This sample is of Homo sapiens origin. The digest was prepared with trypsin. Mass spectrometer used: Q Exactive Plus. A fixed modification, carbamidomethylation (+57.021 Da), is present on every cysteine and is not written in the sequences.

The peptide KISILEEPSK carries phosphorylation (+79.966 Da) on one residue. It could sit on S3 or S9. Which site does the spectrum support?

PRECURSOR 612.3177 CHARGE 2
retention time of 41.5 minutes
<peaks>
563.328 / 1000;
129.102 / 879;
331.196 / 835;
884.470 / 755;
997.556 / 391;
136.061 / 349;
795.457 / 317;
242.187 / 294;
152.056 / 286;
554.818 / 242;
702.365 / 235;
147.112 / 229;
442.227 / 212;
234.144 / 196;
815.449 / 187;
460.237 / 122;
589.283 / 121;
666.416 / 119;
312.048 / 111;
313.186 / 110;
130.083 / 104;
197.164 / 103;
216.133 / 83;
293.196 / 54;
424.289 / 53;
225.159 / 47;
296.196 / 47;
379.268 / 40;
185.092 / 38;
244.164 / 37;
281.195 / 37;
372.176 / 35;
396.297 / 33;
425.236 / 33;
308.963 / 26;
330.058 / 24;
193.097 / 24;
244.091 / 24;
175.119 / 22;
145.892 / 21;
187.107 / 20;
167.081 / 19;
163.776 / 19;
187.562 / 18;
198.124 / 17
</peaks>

S3 accounts for y2 at 234.144, y3 at 331.196 and y6 at 702.365, which S9 cannot do. S3 is the site: KIS[Phospho]ILEEPSK.

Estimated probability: 0.99
Fragment assignments: 129.102 (y1-H2O) | 147.112 (y1) | 167.081 (internal PS-H2O) | 185.092 (internal PS) | 216.133 (y2-H2O) | 225.159 (b2-NH3) | 234.144 (y2) | 242.187 (b2) | 313.186 (y3-H2O) | 331.196 (y3) | 372.176 (internal LEE) | 424.289 (b4-H3PO4) | 442.227 (y4-H2O) | 460.237 (y4) | 563.328 (p-H3PO4^2+) | 589.283 (y5) | 666.416 (b6-H3PO4) | 702.365 (y6) | 795.457 (b7-H3PO4) | 815.449 (y7) | 884.470 (y8-H3PO4) | 997.556 (y9-H3PO4)